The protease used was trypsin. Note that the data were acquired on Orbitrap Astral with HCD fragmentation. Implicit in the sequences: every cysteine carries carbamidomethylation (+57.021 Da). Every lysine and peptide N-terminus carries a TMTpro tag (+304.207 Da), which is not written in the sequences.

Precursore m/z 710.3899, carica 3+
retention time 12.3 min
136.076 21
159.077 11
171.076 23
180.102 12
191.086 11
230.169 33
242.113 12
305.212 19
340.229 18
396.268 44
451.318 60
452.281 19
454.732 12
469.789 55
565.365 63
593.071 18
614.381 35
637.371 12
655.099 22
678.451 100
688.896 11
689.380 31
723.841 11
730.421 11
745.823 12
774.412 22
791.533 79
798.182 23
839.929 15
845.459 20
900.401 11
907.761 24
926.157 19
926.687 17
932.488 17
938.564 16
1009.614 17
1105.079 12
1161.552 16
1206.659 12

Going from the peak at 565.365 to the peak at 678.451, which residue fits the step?
The observed gap, 113.086, agrees with the residue mass of leucine or isoleucine (L/I), 113.084.

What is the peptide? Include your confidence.
FLLLM[Oxidation]ASTSACYK
Confidence: 99%

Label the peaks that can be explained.
imm(Y) at 136.08 | internal AS at 159.08 | whole tag at 305.21 | y1+ at 451.32 | b1+ at 452.28 | b2+ at 565.37 | y2+ at 614.38 | b3+ at 678.45 | y3+ at 774.41 | b4+ at 791.53 | y5+ at 932.49 | b5+ at 938.56 | b6+ at 1009.61

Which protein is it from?
Protein-arginine deiminase type-2 (PADI2, Q9Y2J8), residues 487 to 499.

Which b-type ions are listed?
b1, b2, b3, b4, b5 and b6.

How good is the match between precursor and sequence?
Error in ppm: -3.7 (calculated m/z 710.3925).

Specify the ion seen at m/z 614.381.
m/z 614.381 represents y2+, namely the last 2 residues (YK), charge 1+.